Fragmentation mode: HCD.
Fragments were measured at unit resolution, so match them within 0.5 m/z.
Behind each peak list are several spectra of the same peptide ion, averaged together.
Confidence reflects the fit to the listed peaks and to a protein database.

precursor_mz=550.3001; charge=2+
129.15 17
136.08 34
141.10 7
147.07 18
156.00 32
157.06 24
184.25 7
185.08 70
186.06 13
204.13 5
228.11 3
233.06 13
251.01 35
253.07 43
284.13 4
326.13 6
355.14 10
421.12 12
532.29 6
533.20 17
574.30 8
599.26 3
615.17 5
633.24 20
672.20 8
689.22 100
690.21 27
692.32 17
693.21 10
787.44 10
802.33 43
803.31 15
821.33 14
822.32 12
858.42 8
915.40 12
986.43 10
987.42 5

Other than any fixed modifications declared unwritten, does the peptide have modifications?
Yes, the following: carbamidomethylation on C9.

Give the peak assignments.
{"y1 +K": 147.07, "y2 +G": 204.13, "y4 +GC[+57.0215]": 421.12, "y7 +GPN": 689.22, "y8 +I": 802.33, "y9 +I": 915.40, "y10 +A": 986.43, "b2 +IA": 185.08, "y6-NH3": 615.17, "y7-NH3": 672.20, "y7 iso1": 690.21, "y8 iso1": 803.31, "y10 iso1": 987.42}

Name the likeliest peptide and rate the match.
IAIIGPNGC[+57.0215]GK
Confidence: 99%
Alternative assignments: none